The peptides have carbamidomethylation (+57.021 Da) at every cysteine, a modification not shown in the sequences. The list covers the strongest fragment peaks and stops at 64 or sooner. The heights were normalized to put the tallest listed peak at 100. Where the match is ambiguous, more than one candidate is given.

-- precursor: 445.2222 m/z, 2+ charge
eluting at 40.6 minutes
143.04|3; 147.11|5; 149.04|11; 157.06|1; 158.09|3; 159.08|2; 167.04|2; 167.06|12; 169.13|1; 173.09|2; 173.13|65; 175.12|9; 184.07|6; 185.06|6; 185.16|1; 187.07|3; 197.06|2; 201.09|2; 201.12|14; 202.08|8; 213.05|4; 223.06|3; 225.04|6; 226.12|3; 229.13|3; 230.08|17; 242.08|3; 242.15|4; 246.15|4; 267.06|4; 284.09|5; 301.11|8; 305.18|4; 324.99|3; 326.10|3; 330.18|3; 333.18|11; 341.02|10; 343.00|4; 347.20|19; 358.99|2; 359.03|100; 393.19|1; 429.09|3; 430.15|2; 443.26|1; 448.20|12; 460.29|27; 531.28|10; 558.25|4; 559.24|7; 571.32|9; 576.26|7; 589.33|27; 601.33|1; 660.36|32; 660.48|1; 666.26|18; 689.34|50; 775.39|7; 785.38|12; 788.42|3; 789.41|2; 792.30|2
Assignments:
175.12 → y1+
246.15 → y2+
347.20 → y3+
460.29 → y4+
589.33 → y5+
660.36 → y6+
775.39 → y7+
230.08 → b2+
301.11 → b3+
430.15 → b4+
158.09 → y1-NH3+
229.13 → y2-NH3+
330.18 → y3-NH3+
443.26 → y4-NH3+
571.32 → y5-H2O+
213.05 → b2-NH3+
284.09 → b3-NH3+
202.08 → a2+
Best match: NDAELTAR - 0.99
Modified residues: none | Formula: C35H60N12O15 | Calculated monoisotopic mass: 888.4301 Da | Mass error: -0.3 ppm | Protein match: ATP synthase subunit b (atpF, Q6MGM3) | Protein's organism: Bdellovibrio bacteriovorus | Observed mass: 888.430 Da

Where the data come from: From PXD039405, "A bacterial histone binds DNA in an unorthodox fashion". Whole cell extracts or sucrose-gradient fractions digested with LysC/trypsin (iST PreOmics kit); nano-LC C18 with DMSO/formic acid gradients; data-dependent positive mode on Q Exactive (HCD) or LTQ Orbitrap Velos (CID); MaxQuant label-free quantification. Sample details: organism: Bdellovibrio bacteriovorus; material: cells; extract: whole cell extract; method: Q Exactive, HCD, 120 min gradient. Protein digestion was performed with trypsin. Fragmentation mode: HCD.